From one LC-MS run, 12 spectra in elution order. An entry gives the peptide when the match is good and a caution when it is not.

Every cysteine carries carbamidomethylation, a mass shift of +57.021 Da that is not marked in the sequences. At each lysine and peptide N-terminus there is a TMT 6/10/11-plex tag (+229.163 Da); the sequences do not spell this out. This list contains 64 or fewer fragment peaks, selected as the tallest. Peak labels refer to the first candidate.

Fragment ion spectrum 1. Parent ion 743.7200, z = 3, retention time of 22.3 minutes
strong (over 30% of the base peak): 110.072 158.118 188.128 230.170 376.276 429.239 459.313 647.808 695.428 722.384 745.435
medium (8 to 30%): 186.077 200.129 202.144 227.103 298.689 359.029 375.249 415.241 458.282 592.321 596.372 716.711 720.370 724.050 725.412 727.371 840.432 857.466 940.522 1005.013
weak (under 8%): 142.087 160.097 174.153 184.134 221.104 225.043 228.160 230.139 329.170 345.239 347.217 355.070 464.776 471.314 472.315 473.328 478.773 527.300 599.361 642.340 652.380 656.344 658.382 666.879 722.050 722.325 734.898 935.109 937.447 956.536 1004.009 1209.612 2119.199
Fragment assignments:
110.072: imm. H
230.170: tag ion
298.689: b3-H2O^2
376.276: y1
429.239: b5^2
458.282: b2
459.313: y2-CH4SO
478.773: b6^2
527.300: b7^2
596.372: b3-H2O
656.344: b9^2
720.370: b10^2
722.050: precursor-CH4SO^3
722.384: precursor-CH4SO^3 isotope
725.412: y4-CH4SO
857.466: b5
956.536: b6
Suggested sequence: IDRNEVPEEQEHM(+15.99)K isolated at M+1
Match confidence: 95%
Formula: C88[13C]8H156N24[15N]2O32S
Organism: Mus musculus

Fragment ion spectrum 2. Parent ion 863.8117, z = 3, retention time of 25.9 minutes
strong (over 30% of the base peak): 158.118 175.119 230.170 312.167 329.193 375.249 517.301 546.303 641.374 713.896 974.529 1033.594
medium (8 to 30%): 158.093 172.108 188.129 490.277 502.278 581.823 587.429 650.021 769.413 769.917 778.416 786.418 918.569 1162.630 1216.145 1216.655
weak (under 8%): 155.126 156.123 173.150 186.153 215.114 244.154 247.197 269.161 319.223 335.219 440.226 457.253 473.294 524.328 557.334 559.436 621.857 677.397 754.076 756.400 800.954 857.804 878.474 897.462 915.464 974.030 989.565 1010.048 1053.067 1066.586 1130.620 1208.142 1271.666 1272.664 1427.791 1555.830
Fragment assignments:
158.093: y1-NH3
175.119: y1
215.114: y2-NH3
230.170: tag ion
312.167: y3-NH3
329.193: y3
440.226: y4-NH3
457.253: y4
473.294: int. KD
517.301: b5^2
557.334: y8^2
559.436: a1
581.823: b6^2
587.429: b1
621.857: y9^2
641.374: y6
713.896: y11^2
756.400: y7
769.413: y12-H2O^2
769.917: y12-H2O^2 isotope
778.416: y12^2
786.418: int. PSEKD
857.804: precursor-NH3^3
918.569: b4
974.529: b11^2
1010.048: b12^2
1033.594: b5
1066.586: b13^2
1130.620: b14^2
1162.630: b6
1555.830: y12
Suggested sequence: KTTEDEPSEKDALQPGR isolated at M+1
Match confidence: 99%
Formula: C102[13C]12H189N26[15N]3O38
Organism: Mus musculus

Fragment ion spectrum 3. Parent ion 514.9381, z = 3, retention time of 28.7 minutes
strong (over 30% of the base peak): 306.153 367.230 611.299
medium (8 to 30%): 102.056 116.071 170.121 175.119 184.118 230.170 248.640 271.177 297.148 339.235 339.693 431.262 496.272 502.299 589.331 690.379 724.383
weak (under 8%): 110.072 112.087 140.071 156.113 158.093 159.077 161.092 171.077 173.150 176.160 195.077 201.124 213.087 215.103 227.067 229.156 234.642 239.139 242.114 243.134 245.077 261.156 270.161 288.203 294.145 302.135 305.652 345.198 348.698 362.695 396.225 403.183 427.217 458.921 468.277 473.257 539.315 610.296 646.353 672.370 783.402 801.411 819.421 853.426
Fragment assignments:
102.056: imm. E
110.072: imm. H
112.087: imm. R-NH3
158.093: y1-NH3
159.077: int. SA
175.119: y1
184.118: b1^2
215.103: int. AE(+14.02)
227.067: int. ED-H2O
230.170: tag ion
243.134: int. LE
245.077: int. ED
248.640: b2^2
271.177: y2-NH3
288.203: y2
297.148: b3-H2O^2
302.135: int. SAE(+14.02)
306.153: b3^2
339.235: a1
362.695: b4^2
367.230: b1
403.183: int. TSAE(+14.02)
427.217: b5^2
431.262: y3
468.277: a2
496.272: b2
502.299: y4
589.331: y5
611.299: b3
672.370: y6-H2O
690.379: y6
724.383: b4
801.411: y7-H2O
819.421: y7
853.426: b5
Suggested sequence: HEDLETSAE(+14.02)LR
Match confidence: 90%
Formula: C62[13C]4H108N17[15N]O24
Organism: Mus musculus

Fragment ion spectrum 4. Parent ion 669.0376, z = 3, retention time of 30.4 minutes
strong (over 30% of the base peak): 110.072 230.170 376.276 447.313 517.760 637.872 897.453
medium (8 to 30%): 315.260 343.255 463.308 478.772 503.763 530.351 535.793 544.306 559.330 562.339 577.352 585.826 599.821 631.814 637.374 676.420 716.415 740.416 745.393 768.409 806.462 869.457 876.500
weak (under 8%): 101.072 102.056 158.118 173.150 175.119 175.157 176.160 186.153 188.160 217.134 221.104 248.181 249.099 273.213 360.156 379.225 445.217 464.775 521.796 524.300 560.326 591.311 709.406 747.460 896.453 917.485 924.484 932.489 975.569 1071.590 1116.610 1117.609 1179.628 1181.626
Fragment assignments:
101.072: imm. Q
102.056: imm. E
230.170: tag ion
360.156: int. PFD
376.276: y1
379.225: b4^2
447.313: y2
478.772: b6^2
535.793: b7^2
562.339: y3
591.311: b8-NH3^2
599.821: b8^2
709.406: y4
740.416: b4-NH3
745.393: y11^2
806.462: y5
917.485: y6-NH3
Suggested sequence: ERIEAQNQPFDAK isolated at M+1
Match confidence: 98%
Formula: C82[13C]8H144N22[15N]2O27
Organism: Mus musculus

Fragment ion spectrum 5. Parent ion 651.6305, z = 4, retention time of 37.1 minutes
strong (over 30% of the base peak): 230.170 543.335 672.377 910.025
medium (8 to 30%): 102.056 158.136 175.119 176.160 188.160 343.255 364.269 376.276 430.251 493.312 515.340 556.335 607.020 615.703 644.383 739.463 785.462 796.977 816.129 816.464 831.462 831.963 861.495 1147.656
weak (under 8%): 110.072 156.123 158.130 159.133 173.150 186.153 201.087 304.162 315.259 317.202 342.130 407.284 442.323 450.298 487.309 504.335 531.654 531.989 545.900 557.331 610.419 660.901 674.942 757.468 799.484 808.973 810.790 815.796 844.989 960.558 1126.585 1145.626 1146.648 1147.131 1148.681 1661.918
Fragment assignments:
102.056: imm. E
230.170: tag ion
342.130: int. PED
364.269: y3^3
376.276: y1
407.284: y4^3
430.251: b2
450.298: y5^3
487.309: int. EK
493.312: y6^3
515.340: a3
531.654: y7^3
531.989: y7^3 isotope
543.335: b3
545.900: y3^2
607.020: y9^3
610.419: y4^2
644.383: a4
672.377: b4
674.942: y5^2
739.463: y6^2
757.468: a5
785.462: b5
796.977: y7^2
861.495: y8^2
910.025: y9^2
1126.585: b8
Suggested sequence: E(+14.02)GLELPEDEEEKKK
Match confidence: 90%
Formula: C104[13C]16H199N21[15N]4O37

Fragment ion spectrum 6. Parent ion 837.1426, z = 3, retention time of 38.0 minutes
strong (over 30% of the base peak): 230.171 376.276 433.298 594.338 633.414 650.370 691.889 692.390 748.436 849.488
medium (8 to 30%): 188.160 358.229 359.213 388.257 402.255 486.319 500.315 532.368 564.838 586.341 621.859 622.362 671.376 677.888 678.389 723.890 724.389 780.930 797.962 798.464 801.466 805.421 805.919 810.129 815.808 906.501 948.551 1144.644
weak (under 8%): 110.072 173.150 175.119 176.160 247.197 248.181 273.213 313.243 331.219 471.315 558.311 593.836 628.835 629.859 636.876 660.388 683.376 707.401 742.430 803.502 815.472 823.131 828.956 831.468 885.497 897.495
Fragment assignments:
230.171: tag ion
331.219: a1
359.213: b1
376.276: y1
402.255: b3^2
433.298: y2
500.315: b5^2
532.368: y3
564.838: b6^2
621.859: b7^2
622.362: b7^2 isotope
633.414: y4
650.370: b8^2
723.890: b9^2
724.389: b9^2 isotope
748.436: y5
803.502: b3
849.488: y6
948.551: y7
Suggested sequence: ESKPVENGM(+15.99)LVTDTVGK isolated at M+2
Match confidence: 99%
Formula: C100[13C]12H190N23[15N]3O35S
Organism: Mus musculus

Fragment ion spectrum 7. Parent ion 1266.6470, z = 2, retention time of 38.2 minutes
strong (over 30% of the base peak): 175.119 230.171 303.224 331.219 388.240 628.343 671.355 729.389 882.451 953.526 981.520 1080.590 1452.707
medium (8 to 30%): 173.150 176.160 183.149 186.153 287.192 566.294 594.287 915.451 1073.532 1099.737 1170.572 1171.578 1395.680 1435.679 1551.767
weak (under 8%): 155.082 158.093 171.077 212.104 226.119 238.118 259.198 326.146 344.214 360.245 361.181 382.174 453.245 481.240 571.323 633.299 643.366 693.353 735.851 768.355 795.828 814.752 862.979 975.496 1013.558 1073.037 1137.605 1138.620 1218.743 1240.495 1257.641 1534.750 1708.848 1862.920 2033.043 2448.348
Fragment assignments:
155.082: int. GP
158.093: y1-NH3
171.077: int. GP(+15.99)
175.119: y1
212.104: int. GPG
226.119: int. PQ
230.171: tag ion
303.224: a1
331.219: b1
360.245: a2
361.181: y3
382.174: int. P(+15.99)GPGG
388.240: b2
481.240: int. PQGPT
571.323: y5
628.343: y6
671.355: b5
729.389: y7
882.451: b8
915.451: y9
953.526: a9
981.520: b9
1073.037: y23^2
1073.532: y23^2 isotope
1080.590: b10
1137.605: b11
1170.572: y12
1257.641: precursor-H2O^2
1395.680: y14
1435.679: y15-NH3
1452.707: y15
1534.750: y16-NH3
1551.767: y16
Suggested sequence: TGP(+15.99)P(+15.99)GPGGVVGPQGPTGETGPIGER
Match confidence: 65%
Competing matches: TGPP(+15.99)GP(+15.99)GGVVGPQGPTGETGPIGER (prob. 10%)
The site of the modification is ambiguous.

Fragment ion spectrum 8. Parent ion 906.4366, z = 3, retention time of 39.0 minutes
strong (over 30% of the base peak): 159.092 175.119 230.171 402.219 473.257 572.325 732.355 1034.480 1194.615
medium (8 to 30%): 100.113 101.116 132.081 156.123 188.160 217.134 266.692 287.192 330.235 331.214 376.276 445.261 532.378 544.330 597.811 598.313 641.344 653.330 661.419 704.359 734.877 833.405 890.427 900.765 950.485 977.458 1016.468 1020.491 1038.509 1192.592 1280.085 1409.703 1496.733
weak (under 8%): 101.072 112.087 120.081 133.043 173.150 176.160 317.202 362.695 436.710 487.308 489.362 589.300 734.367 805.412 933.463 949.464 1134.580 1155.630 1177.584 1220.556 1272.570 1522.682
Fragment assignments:
101.072: imm. Q
112.087: imm. R-NH3
120.081: imm. F
133.043: imm. C(cam)
159.092: imm. W
175.119: y1
230.171: tag ion
266.692: y2^2
287.192: b1
331.214: y3^2
402.219: b2
445.261: a3
473.257: b3
487.308: int. EK
532.378: y2
544.330: a4
572.325: b4
589.300: y7-NH3^2
597.811: y7^2
598.313: y7^2 isotope
653.330: y8-NH3^2
661.419: y3
704.359: a5
732.355: b5
805.412: a6
833.405: b6
890.427: b7
933.463: y5-NH3
949.464: a8
950.485: y5
977.458: b8
1016.468: b9-H2O
1034.480: b9
1177.584: y7-NH3
1194.615: y7
1220.556: b10
1409.703: y9
1496.733: y10
1522.682: b13
Suggested sequence: GDAVCTGSGWSSQPFCEEKR isolated at M+1
Match confidence: 99%
Formula: C109[13C]8H180N30[15N]2O38S2
Organism: Mus musculus

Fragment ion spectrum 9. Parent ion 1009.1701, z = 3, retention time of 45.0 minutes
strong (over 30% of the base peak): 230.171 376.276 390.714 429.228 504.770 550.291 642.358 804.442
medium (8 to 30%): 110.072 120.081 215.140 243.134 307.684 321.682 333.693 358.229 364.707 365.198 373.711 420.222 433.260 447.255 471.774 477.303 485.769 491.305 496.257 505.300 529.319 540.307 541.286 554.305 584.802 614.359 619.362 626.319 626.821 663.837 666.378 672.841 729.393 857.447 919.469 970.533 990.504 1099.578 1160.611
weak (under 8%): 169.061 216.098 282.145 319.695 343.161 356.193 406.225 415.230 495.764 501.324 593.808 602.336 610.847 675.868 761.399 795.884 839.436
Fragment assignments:
110.072: imm. H
120.081: imm. F
215.140: int. IE-CO
216.098: int. SQ
230.171: tag ion
243.134: int. IE
321.682: b3^2
356.193: b4-H2O^2
358.229: b1
365.198: b4^2
376.276: y1
420.222: b5-H2O^2
429.228: b5^2
477.303: a2
485.769: b6^2
491.305: y2
505.300: b2
541.286: b7-H2O^2
550.291: b7^2
584.802: b8-H2O^2
593.808: b8^2
602.336: y3-NH3
614.359: a3
619.362: y3
642.358: b3
663.837: b10-H2O^2
672.841: b10^2
729.393: b4
804.442: y5
839.436: b5-H2O
857.447: b5
919.469: y6
970.533: b6
990.504: y7
1099.578: b7
1160.611: y9
Suggested sequence: QFHSQIESTGMNFQGLAN(+0.98)GQQDK isolated at M+1
Match confidence: 90%
Formula: C124[13C]8H204N34[15N]2O43S
Organism: Mus musculus

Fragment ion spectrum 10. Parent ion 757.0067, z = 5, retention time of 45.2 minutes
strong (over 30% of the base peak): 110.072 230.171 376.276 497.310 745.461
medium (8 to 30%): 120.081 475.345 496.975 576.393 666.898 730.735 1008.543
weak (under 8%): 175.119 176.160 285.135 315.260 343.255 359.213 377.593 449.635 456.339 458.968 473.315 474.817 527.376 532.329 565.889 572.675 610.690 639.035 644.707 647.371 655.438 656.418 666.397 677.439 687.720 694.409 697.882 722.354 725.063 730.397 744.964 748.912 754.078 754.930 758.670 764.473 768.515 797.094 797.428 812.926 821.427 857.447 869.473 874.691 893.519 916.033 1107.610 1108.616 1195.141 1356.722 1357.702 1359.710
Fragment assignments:
110.072: imm. H
120.081: imm. F
230.171: tag ion
285.135: int. FH
376.276: y1
377.593: b3^3
458.968: b5^3
475.345: y2
497.310: b6^3
565.889: b3^2
572.675: b8^3
576.393: y3
610.690: b9^3
677.439: y4
730.397: b12^3
730.735: b12^3 isotope
745.461: b6^2
754.078: b13^3
764.473: y5
797.094: b14^3
797.428: b14^3 isotope
893.519: y6
1008.543: y7
1107.610: y8
1108.616: y8 isotope
1195.141: b14^2
Suggested sequence: WKKPFDPENTEEAEFHVDESTTVK isolated at M+1
Match confidence: 98%
Formula: C160[13C]16H267N35[15N]4O52

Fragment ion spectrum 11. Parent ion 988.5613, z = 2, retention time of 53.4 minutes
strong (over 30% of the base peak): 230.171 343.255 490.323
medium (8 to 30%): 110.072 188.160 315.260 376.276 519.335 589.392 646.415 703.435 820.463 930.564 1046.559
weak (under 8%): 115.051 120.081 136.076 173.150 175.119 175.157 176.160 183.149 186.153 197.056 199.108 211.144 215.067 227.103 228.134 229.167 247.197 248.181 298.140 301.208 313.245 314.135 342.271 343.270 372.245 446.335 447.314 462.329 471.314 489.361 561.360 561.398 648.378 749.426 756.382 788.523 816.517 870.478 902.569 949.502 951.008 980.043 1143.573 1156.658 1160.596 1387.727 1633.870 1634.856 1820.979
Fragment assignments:
115.051: int. GG
120.081: imm. F
199.108: int. PE-CO
227.103: int. PE
228.134: int. LN
230.171: tag ion
298.140: int. PEA
315.260: a1
343.255: b1
376.276: y1
462.329: a2
490.323: b2
519.335: y2
561.398: a3
589.392: b3
646.415: b4
648.378: y3
703.435: b5
749.426: y4
788.523: a6
816.517: b6
820.463: y5
902.569: a7
930.564: b7
949.502: y6
980.043: precursor-NH3^2
1046.559: y7
1143.573: y8-NH3
1156.658: b9
1160.596: y8
1387.727: y11
1633.870: y13
Suggested sequence: IFVGGLNPEATEE(+14.02)K
Match confidence: 90%
Formula: C84[13C]8H148N18[15N]2O27
Organism: Mus musculus

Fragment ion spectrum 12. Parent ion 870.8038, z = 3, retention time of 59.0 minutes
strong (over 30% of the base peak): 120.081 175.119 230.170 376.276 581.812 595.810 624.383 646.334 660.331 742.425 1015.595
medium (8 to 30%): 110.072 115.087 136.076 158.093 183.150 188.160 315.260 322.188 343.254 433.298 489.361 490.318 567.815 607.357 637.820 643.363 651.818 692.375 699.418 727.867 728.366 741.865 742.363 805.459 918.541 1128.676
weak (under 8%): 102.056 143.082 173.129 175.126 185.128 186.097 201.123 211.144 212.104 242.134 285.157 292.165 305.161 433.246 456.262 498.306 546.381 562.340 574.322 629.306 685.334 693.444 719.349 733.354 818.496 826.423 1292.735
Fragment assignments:
102.056: imm. E
110.072: imm. H
120.081: imm. F
136.076: imm. Y
158.093: y1-NH3
175.119: y1
183.150: int. LP-CO
185.128: int. LA
211.144: int. LP
230.170: tag ion
305.161: y2-NH3
315.260: a1
322.188: y2
343.254: b1
595.810: b9^2
643.363: b4
651.818: b10-NH3^2
660.331: b10^2
692.375: y6
733.354: b11-NH3^2
741.865: b11^2
742.363: b11^2 isotope
805.459: y7
826.423: b6
918.541: y8
1015.595: y9
1128.676: y10
Suggested sequence: IANDNS(-18.01)LNHEYLPILGLAEFR
Match confidence: 80%

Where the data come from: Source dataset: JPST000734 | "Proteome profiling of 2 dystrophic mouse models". The sample under study is from Mus musculus. The sample: strain: C57BL/6 background; material: tibialis anterior muscle; health: mixed: healthy and Duchenne muscular dystrophy models; time: 16 weeks of age; multiplexed genotypes: wild type, mdx, mdx52 (3 mice each); fraction: IEF fraction 55. The peptides come from proteins digested with trypsin. Setup: Q Exactive, HCD.